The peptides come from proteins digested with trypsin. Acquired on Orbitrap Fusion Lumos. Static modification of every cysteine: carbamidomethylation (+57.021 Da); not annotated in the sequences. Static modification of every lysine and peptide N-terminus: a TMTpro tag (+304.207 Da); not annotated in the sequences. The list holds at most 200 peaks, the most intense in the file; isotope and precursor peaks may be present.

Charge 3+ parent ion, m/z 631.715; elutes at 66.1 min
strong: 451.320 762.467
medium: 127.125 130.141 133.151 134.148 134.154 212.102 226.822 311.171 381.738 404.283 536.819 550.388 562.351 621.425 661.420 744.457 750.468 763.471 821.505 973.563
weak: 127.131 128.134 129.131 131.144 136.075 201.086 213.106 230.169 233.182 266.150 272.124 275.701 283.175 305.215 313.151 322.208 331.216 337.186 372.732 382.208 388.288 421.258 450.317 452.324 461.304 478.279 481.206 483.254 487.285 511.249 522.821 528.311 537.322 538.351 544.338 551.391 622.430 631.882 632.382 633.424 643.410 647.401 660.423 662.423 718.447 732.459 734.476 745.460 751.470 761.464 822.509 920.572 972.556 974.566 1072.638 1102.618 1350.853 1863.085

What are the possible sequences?
VGTVTPNVAEAVK, 99%

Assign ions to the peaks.
127.125 is tag reporter, 127.131 is tag reporter, 128.134 is tag reporter, 129.131 is tag reporter, 130.141 is tag reporter, 131.144 is tag reporter, 133.151 is tag reporter, 134.148 is tag reporter, 134.154 is tag reporter, 201.086 is int(AE), 212.102 is int(PN), 213.106 is int(PN) isotope, 272.124 is int(AEA), 275.701 is y2++, 305.215 is tag ion, 311.171 is int(PNV), 313.151 is int(TPN), 382.208 is int(PNVA), 404.283 is b1, 451.320 is y1, 452.324 is y1 isotope, 461.304 is b2, 478.279 is y11+++, 511.249 is int(PNVAE), 544.338 is b3-H2O, 550.388 is y2, 551.391 is y2 isotope, 562.351 is b3, 621.425 is y3, 622.430 is y3 isotope, 633.424 is a4, 643.410 is b4-H2O, 661.420 is b4, 662.423 is b4 isotope, 732.459 is y4-H2O, 734.476 is a5, 744.457 is b5-H2O, 745.460 is b5-H2O isotope, 750.468 is y4, 751.470 is y4 isotope, 762.467 is b5, 763.471 is b5 isotope, 821.505 is y5, 822.509 is y5 isotope, 920.572 is y6, 973.563 is b7, 974.566 is b7 isotope, 1072.638 is b8